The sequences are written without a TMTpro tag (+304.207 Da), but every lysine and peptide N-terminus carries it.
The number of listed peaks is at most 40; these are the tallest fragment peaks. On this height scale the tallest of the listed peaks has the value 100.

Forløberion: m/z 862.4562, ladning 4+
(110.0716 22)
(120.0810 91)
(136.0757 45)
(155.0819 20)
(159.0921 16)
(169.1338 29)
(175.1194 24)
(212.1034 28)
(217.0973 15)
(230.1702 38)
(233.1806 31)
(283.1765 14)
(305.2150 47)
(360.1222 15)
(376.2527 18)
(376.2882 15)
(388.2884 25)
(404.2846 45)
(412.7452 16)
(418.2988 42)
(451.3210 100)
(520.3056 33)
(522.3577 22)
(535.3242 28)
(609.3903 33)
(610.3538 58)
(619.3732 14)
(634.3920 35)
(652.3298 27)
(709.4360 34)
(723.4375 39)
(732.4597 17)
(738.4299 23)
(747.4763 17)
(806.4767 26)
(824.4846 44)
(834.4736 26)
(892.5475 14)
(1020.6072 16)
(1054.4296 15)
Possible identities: {"ASFITPVPGGVGPM[Oxidation]TVAMLM[Oxidation]QSTVESAK": "long shot", "ASFITPVPGGVGPMTVAM[Oxidation]LM[Oxidation]QSTVESAK": "long shot", "ASFITPVPGGVGPM[Oxidation]TVAM[Oxidation]LMQSTVESAK": "long shot"}
The site of the modification is ambiguous.
From protein: C-1-tetrahydrofolate synthase, cytoplasmic (MTHFD1, P11586)
Organism: Homo sapiens
Fragment matches under the best match: 451.3210 is y1 | 522.3577 is y2 | 609.3903 is y3 | 738.4299 is y4 | 376.2527 is b1 | 610.3538 is b3 | 723.4375 is b4 | 824.4846 is b5 | 1020.6072 is b7 | 806.4767 is b5-H2O | 212.1034 is int PGG | 120.0810 is Imm-F | 305.2150 is whole tag

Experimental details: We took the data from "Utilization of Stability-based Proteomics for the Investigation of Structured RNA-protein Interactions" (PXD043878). The sample comes from Homo sapiens. For digestion, trypsin was used. Spectra were recorded on Orbitrap Exploris 480 using HCD fragmentation.